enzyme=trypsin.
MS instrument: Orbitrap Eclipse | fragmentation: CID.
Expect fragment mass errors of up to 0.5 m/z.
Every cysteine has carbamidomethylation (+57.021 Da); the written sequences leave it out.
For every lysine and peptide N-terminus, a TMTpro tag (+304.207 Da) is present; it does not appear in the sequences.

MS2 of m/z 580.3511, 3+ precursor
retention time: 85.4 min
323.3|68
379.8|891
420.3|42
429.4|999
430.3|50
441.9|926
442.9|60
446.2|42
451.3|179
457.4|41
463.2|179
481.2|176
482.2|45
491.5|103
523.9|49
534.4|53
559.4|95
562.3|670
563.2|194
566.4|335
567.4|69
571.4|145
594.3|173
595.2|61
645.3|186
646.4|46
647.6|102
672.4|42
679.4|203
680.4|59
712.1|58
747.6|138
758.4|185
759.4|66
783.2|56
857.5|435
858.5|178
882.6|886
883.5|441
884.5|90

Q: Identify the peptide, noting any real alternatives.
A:
1. DPQLVPILIEAAR	99%

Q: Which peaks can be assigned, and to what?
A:
  429.4 b5 2+
  441.9 y8 2+
  379.8 b4 2+
  882.6 y8
  883.5 y8 13C
  857.5 b5
  645.3 b3
  758.4 b4
  858.5 b5 13C
  747.6 b11 2+
  491.5 y9 2+
  647.6 b9 2+
  559.4 y5
  759.4 b4 13C
  712.1 b10 2+
  534.4 b7 2+
  646.4 b3 13C
  420.3 b1
  672.4 y6
  446.2 y4

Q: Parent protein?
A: Sterol-4-alpha-carboxylate 3-dehydrogenase, decarboxylating (NSDHL, Q15738), residues 208 to 220.

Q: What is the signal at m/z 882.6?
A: m/z 882.6 corresponds to y8, i.e. the last 8 residues (PILIEAAR), charge 1+.